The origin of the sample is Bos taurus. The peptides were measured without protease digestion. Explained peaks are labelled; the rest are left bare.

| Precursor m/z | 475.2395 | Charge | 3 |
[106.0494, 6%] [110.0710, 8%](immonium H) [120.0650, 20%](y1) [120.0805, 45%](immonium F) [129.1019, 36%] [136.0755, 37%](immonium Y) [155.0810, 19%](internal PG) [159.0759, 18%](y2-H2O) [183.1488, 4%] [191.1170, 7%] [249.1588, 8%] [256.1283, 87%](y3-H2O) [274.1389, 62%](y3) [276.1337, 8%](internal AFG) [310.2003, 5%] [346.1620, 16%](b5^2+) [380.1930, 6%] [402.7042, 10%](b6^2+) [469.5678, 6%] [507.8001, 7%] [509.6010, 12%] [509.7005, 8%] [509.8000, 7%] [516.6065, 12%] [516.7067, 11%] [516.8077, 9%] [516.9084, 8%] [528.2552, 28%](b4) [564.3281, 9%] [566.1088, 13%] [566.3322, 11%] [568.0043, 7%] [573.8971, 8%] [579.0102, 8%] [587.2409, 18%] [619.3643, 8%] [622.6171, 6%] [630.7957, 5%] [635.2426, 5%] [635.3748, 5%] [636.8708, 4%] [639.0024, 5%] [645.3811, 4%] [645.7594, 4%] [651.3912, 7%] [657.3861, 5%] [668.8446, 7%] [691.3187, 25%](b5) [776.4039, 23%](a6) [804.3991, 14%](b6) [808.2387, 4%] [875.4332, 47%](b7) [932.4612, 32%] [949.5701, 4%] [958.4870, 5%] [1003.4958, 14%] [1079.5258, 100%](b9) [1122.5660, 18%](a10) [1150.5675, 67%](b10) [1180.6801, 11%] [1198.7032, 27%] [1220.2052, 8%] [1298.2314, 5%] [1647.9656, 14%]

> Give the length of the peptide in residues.
The peptide has 13 residues.

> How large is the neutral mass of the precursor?
A neutral mass of 1422.697 Da follows from (m/z − 1.00728) × 3.

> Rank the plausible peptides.
KDFHYIAFGAPGT, 99%